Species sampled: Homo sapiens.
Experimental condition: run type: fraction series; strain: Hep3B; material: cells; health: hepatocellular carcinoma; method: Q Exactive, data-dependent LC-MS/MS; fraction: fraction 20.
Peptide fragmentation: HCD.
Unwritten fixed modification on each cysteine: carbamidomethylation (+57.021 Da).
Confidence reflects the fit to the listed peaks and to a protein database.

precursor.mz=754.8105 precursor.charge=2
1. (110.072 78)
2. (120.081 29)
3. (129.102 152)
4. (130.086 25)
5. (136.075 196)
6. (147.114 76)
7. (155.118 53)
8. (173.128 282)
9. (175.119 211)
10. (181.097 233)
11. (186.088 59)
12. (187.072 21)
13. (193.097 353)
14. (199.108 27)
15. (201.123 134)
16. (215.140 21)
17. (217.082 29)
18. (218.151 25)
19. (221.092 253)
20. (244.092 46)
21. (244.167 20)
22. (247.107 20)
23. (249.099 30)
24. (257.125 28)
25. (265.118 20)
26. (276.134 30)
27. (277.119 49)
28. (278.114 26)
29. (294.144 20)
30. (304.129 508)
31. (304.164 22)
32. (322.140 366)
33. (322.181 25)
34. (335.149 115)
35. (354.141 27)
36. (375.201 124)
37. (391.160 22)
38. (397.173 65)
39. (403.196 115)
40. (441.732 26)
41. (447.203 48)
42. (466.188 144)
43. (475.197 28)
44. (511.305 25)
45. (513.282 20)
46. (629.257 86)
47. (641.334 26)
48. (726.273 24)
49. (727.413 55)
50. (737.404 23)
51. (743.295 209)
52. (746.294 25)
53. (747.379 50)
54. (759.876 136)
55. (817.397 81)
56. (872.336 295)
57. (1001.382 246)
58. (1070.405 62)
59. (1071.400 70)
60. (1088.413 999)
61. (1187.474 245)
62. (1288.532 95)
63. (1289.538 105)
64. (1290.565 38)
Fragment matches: y1 +R (175.12); y2 +C (335.15); y3 +M (466.19); y4 +Y (629.26); y5 +N (743.30); y6 +E (872.34); y7 +E (1001.38); y8 +S (1088.41); y9 +V (1187.47); y10 +T (1288.53); b2 +GY (221.09); b3 +T (322.14); y5-NH3 (726.27); y8-H2O (1070.41); y8-NH3 (1071.40); b3-H2O (304.13); b4-H2O (403.20); a2 (193.10); a3 (294.14); p-NH3²⁺ (746.29); internal TV-CO (173.13); internal TV (201.12); internal SE (217.08); internal EN (244.09); internal YT-H2O (247.11); internal YT (265.12); internal NY (278.11); Imm-Y (136.08); y10 M+1 (1289.54)
Sequence: GYTVSEENYMCR (99%)
Modifications: only the fixed ones | Molecular formula: C62H93N17O23S2 | Share of listed intensity explained: 75% | Bond coverage: 10 of 11 | Protein's organism: Homo sapiens | Neutral mass: 1507.606 Da | Residues the ladder does not order: G1-Y2